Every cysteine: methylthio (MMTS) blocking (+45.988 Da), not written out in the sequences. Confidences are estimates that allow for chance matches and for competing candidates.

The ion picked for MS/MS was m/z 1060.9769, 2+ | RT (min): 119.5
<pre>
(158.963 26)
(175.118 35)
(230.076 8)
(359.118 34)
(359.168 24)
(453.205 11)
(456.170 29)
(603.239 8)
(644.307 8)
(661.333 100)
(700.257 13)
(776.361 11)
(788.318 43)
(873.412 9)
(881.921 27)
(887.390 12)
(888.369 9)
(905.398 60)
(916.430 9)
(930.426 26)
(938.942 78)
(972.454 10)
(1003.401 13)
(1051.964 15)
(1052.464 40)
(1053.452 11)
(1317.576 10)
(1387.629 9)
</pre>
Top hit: (ac)-SDNPFNASLLDEDSNRER (99%)
Mass error: -0.7 ppm; Intensity explained: 89%; Bonds covered: 9 of 17; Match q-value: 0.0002; From protein: Calcium-transporting ATPase 1 (PMR1, P13586); Residues: 2-19; Organism: Saccharomyces cerevisiae; Measured neutral mass: 2119.939 Da; Order not shown by the fragments: S1-D2, N6-A7, S8-D11, S14-E17
Identified fragments: 175.12 y1 | 230.08 int. DN | 359.12 b3 | 359.17 int. NPF | 456.17 b4 | 603.24 b5 | 644.31 y5-NH3 | 661.33 y5 | 700.26 b6-NH3 | 776.36 y6 | 788.32 b7 | 873.41 y15-NH3 2+ | 881.92 y15 2+ | 887.39 y7-H2O | 888.37 y7-NH3 | 905.40 y7 | 930.43 y16-NH3 2+ | 938.94 y16 2+ | 1003.40 y8-NH3 | 1051.96 prec-H2O 2+ | 1052.46 prec-NH3 2+ | 1387.63 y12-NH3

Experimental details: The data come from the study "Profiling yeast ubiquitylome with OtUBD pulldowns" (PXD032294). Sample: Saccharomyces cerevisiae. Digestion was done with trypsin. Data acquired on Q Exactive.